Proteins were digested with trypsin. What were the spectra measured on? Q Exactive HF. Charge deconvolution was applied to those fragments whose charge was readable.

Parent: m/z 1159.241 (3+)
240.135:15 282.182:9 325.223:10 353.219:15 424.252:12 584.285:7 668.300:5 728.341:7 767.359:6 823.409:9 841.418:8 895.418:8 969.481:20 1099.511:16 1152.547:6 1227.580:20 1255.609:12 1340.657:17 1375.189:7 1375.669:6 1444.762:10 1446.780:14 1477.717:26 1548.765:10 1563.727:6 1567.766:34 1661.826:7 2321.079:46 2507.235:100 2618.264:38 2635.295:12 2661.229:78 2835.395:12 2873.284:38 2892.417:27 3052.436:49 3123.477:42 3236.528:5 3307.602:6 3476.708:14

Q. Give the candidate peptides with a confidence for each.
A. APALAC(cam)GSIQPSQQLEYLAHIQGFQVQYSDR, probability 99%

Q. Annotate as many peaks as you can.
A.
240.135 b3
282.182 internal PAL
325.223 a4
353.219 b4
424.252 b5
584.285 b6
668.300 y5
728.341 b8
767.359 y6
823.409 b9-H2O
841.418 b9
895.418 y7
969.481 b10
1099.511 y9
1227.580 y10
1340.657 y11
1477.717 y12
1548.765 y13
1661.826 y14
2507.235 y21
2618.264 y22-NH3
2635.295 y22
2835.395 y24
2892.417 y25
3052.436 y26
3123.477 y27
3236.528 y28
3307.602 y29

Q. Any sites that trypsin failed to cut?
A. Zero.

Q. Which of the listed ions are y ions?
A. y5, y6, y7, y9, y10, y11, y12, y13, y14, y21, y22, y24, y25, y26, y27, y28 and y29.

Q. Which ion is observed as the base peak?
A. Ion: y21. m/z: 2507.235. Corresponds to the last 21 residues (PSQQLEYLAHIQGFQVQYSDR), charge 1+.

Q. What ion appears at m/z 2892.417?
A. m/z 2892.417 is due to y25, that is, the last 25 residues (GSIQPSQQLEYLAHIQGFQVQYSDR), charge 1+.